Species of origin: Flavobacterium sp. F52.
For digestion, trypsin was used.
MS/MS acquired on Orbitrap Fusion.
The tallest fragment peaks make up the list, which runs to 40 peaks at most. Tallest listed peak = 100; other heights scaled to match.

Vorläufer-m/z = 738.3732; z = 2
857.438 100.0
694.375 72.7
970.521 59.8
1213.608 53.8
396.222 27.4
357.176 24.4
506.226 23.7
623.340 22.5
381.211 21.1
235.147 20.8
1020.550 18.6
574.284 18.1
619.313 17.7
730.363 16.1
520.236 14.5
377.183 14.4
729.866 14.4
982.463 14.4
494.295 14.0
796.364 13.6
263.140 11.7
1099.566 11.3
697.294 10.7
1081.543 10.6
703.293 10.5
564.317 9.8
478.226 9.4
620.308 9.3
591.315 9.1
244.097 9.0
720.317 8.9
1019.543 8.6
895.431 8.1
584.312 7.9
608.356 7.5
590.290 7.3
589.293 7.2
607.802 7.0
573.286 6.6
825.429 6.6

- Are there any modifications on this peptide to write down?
  No modification to report.

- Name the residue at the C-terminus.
  Lysine [K].

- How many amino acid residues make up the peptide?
  Number of residues: 12.

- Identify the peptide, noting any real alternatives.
  YVNELYAEIFSK
Confidence: confident, 99%

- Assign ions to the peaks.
  235.147: a2
263.140: b2
357.176: internal NEL
377.183: b3
381.211: y3
478.226: a4
494.295: y4
506.226: b4
520.236: internal NELY
591.315: a5
619.313: b5
623.340: y5
694.375: y6
729.866: p-NH3++
730.363: p-NH3++ 13C
857.438: y7
970.521: y8
982.463: b8
1081.543: y9-H2O
1099.566: y9
1213.608: y10